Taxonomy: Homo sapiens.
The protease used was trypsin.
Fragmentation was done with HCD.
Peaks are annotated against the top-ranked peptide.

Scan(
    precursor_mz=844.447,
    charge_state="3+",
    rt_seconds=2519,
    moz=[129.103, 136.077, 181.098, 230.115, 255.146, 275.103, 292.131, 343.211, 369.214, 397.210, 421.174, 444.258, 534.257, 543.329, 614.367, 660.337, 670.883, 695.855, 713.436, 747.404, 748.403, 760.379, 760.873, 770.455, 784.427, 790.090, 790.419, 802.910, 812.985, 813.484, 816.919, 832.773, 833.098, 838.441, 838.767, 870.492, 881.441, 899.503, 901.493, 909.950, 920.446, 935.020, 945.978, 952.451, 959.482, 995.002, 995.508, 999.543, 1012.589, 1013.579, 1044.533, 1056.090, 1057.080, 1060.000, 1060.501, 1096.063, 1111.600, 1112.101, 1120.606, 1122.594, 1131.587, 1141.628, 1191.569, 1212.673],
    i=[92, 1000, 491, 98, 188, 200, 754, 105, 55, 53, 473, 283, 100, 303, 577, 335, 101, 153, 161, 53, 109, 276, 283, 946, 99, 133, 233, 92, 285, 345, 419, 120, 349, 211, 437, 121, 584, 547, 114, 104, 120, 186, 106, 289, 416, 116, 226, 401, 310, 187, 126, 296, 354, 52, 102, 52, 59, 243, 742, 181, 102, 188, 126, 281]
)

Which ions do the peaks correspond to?
m/z 343.211: y3 +APR
m/z 444.258: y4 +T
m/z 543.329: y5 +V
m/z 614.367: y6 +A
m/z 713.436: y7 +V
m/z 770.455: y8 +G
m/z 899.503: y9 +E
m/z 1012.589: y10 +L
m/z 1141.628: y11 +E
m/z 1212.673: y12 +A
m/z 670.883: y13++ +K
m/z 812.985: y15++ +RK
m/z 870.492: y16++ +D
m/z 935.020: y17++ +E
m/z 999.543: y18++ +E
m/z 1056.090: y19++ +I
m/z 1120.606: y20++ +E
m/z 747.404: y20+++
m/z 790.090: y21+++ +Q
m/z 292.131: b2 +YQ
m/z 421.174: b3 +E
m/z 534.257: b4 +I
m/z 1191.569: b9
m/z 660.337: b10++ +K
m/z 695.855: b11++ +A
m/z 760.379: b12++ +E
m/z 816.919: b13++ +L
m/z 881.441: b14++ +E
m/z 909.950: b15++ +G
m/z 959.482: b16++ +V
m/z 995.002: b17++ +A
m/z 1044.533: b18++ +V
m/z 255.146: y2-NH3
m/z 1111.600: y20-H2O++
m/z 1112.101: y20-NH3++
m/z 275.103: b2-NH3
m/z 838.441: precursor-H2O+++
m/z 838.767: precursor-NH3+++
m/z 369.214: internal-VTAP
m/z 136.077: imm Y
m/z 790.419: y21+++ 13C
m/z 813.484: y15++ 13C
m/z 995.508: b17++ 13C

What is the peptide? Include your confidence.
YQEIEEDRKKAELEGVAVTAPR (99%)